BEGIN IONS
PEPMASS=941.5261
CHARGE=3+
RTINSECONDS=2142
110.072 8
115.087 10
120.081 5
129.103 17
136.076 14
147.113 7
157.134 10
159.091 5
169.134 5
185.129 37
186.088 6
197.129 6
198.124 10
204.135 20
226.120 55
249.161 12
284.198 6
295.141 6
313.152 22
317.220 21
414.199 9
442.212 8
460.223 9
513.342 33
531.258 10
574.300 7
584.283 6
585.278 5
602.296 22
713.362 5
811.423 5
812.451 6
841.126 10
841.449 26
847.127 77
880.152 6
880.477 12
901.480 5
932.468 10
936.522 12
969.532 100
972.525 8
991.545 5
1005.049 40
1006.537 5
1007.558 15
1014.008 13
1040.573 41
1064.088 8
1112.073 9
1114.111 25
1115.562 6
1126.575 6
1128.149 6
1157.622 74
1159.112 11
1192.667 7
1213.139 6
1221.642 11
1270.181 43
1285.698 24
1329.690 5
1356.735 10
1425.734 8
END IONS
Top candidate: LAVPQSFAAPGTQIVRVDAGAMEPVIGK
Match confidence: strong
Not ruled out: none found
PTMs: none
Precursor mass error: +14.3 ppm
Cleavages seen: 14 of 27
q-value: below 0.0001
Residues whose order the peaks leave open: L1-A2, P10-D18, G20-E23, P24-V25
Matched peaks:
969.532  y19++
1157.622  y23++
226.120  int. PQ
1270.181  y25++
1040.573  y21++
1005.049  y20++
185.129  b2
513.342  y5
1114.111  y22++
313.152  int. PQS
602.296  int. PQSFAA
317.220  y3
204.135  y2
129.103  y1-H2O
1221.642  y24++
531.258  int. PQSFA
198.124  int. PQ-CO
157.134  a2
460.223  int. PQSF
972.525  y10
147.113  y1
197.129  int. VP
284.198  b3
1213.139  y24-NH3++
295.141  int. PQS-H2O
120.081  Imm-F
169.134  int. VP-CO
901.480  y9

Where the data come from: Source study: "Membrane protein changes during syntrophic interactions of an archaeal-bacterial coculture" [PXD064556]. Organisms in this study: Nitratidesulfovibrio vulgaris str. Hildenborough and Methanococcus maripaludis S2. Sample conditions: material: whole cells; medium: CCMA medium, anaerobic, 37 °C; time: stationary phase. Peptides were generated by digestion with trypsin. Spectra were recorded on Orbitrap Exploris 480 using HCD fragmentation.